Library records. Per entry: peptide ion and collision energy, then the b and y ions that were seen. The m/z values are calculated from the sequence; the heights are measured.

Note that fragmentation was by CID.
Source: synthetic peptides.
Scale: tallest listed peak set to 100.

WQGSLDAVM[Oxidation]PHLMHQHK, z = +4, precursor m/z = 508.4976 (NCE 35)
147.11	1	y(1)
183.77	1	y(4)^3
227.45	1	y(5)^3
265.14	1	y(6)^3
275.15	1	y(4)^2
284.17	1	y(2)
315.15	23	b(2)
343.18	4	y(8)^3
372.17	6	b(3)
392.19	11	y(9)^3
397.21	5	y(6)^2
412.23	3	y(3)
425.21	25	y(10)^3
448.89	39	y(11)^3
459.20	7	b(4)
465.74	8	y(7)^2
487.24	17	y(12)^3
514.27	18	y(8)^2
524.93	18	y(13)^3
540.59	1	b(14)^3
549.29	1	y(4)
553.94	14	y(14)^3
572.28	13	b(5)
572.95	74	y(15)^3
587.78	100	y(9)^2
615.63	9	y(16)^3
619.78	2	b(11)^2
628.96	17	b(16)^3
637.32	67	y(10)^2
672.84	57	y(11)^2
676.33	1	b(12)^2
680.33	2	y(5)
687.31	22	b(6)
730.35	67	y(12)^2
758.35	28	b(7)
786.89	9	y(13)^2
793.41	3	y(6)
830.41	1	y(14)^2
857.42	6	b(8)
922.95	1	y(16)^2
930.47	1	y(7)
942.94	1	b(16)^2
1004.45	1	b(9)
1027.53	1	y(8)
1174.56	1	y(9)

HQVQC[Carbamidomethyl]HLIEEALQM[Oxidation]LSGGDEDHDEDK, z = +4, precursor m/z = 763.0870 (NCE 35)
215.09	1	y(5)^3
247.13	1	b(4)^2
253.44	1	y(6)^3
262.14	7	y(2)
264.12	1	b(6)^3
266.12	2	b(2)
296.45	1	y(7)^3
301.81	2	b(7)^3
327.14	2	b(5)^2
339.51	1	b(8)^3
365.19	1	b(3)
372.81	2	y(10)^3
382.52	4	b(9)^3
391.18	4	y(3)
395.67	7	b(6)^2
439.51	3	y(12)^3
444.17	8	y(7)^2
449.22	2	b(11)^3
452.22	14	b(7)^2
486.91	6	b(12)^3
488.52	4	y(13)^3
493.25	5	b(4)
506.21	5	y(4)
508.76	10	b(8)^2
529.60	2	b(13)^3
530.20	6	y(9)^2
531.21	9	y(14)^3
568.91	5	y(15)^3
573.28	8	b(9)^2
578.61	36	b(14)^3
592.58	4	y(16)^3
602.22	13	y(11)^2
616.30	5	b(15)^3
635.60	10	y(17)^3
637.80	11	b(10)^2
643.27	8	y(5)
645.31	9	b(16)^3
653.28	8	b(5)
664.32	11	b(17)^3
673.32	38	b(11)^2
678.61	9	y(18)^3
683.33	6	b(18)^3
721.67	12	b(19)^3
729.86	18	b(12)^2
732.28	26	y(13)^2
754.00	100	y(20)^3
790.34	6	b(6)
793.89	13	b(13)^2
796.31	4	y(14)^2
799.69	2	y(21)^3
848.71	4	b(22)^3
852.85	4	y(15)^2
853.03	6	y(22)^3
867.41	25	b(14)^2
887.06	7	b(23)^3
887.34	7	y(7)
888.37	11	y(16)^2
895.72	3	y(23)^3
903.43	6	b(7)
923.95	8	b(15)^2
928.74	18	y(24)^3
952.89	6	y(17)^2
967.47	7	b(16)^2
968.41	6	b(25)^3
971.43	14	y(25)^3
1002.36	5	y(8)
1016.51	4	b(8)
1017.42	13	y(18)^2
1024.49	7	b(18)^2
1059.39	8	y(9)
1073.96	28	y(19)^2
1082.00	8	b(19)^2
1116.41	16	y(10)
1130.50	5	y(20)^2
1145.55	1	b(9)
1203.44	14	y(11)
1272.57	1	b(22)^2
1274.59	1	b(10)
1316.52	3	y(12)
1330.08	1	b(23)^2
1345.63	1	b(11)
1458.72	1	b(12)
1463.56	1	y(13)
1586.77	1	b(13)

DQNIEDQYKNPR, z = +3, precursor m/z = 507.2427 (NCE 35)
175.12	2	y(1)
193.61	1	y(3)^2
244.09	13	b(2)
257.66	1	y(4)^2
272.17	1	y(2)
339.19	1	y(5)^2
358.14	5	b(3)
386.21	3	y(3)
403.22	3	y(6)^2
460.73	10	y(7)^2
471.22	6	b(4)
514.31	1	y(4)
525.25	36	y(8)^2
581.80	23	y(9)^2
600.26	1	b(5)
638.82	100	y(10)^2
673.30	4	b(11)^2
677.37	1	y(5)
702.85	1	y(11)^2
715.29	1	b(6)
805.43	1	y(6)
843.35	1	b(7)
920.46	1	y(7)
1006.41	1	b(8)
1049.50	1	y(8)

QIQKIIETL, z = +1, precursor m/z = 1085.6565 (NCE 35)
370.21	10	b(3)
475.28	1	y(4)
498.30	16	b(4)
588.36	2	y(5)
611.39	42	b(5)
716.46	28	y(6)
724.47	73	b(6)
844.51	19	y(7)
853.51	94	b(7)
954.56	100	b(8)
957.60	4	y(8)

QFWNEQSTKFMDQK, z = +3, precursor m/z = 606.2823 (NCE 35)
261.12	2	y(4)^2
275.17	63	y(2)
276.13	10	b(2)
334.66	3	y(5)^2
390.20	4	y(3)
398.70	5	y(6)^2
449.23	3	y(7)^2
462.21	3	b(3)
521.24	11	y(4)
556.77	41	y(9)^2
575.27	8	b(9)^2
576.26	3	b(4)
621.30	25	y(10)^2
648.80	2	b(10)^2
668.31	17	y(5)
678.32	65	y(11)^2
705.30	5	b(5)
714.32	3	b(11)^2
771.36	100	y(12)^2
771.84	100	b(12)^2
796.40	3	y(6)
833.36	1	b(6)
835.87	7	b(13)^2
844.89	6	y(13)^2
897.45	1	y(7)
920.39	1	b(7)
984.48	2	y(8)
1021.44	1	b(8)
1112.54	1	y(9)
1149.53	1	b(9)

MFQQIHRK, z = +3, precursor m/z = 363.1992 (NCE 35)
147.11	1	y(1)
152.11	1	y(2)^2
220.64	1	y(3)^2
277.18	2	y(4)^2
279.12	3	b(2)
303.21	1	y(2)
341.21	4	y(5)^2
393.19	1	b(6)^2
405.24	29	y(6)^2
440.27	2	y(3)
471.24	2	b(7)^2
478.77	100	y(7)^2
535.23	1	b(4)
553.36	1	y(4)
648.32	1	b(5)
681.42	1	y(5)
785.38	1	b(6)
809.47	1	y(6)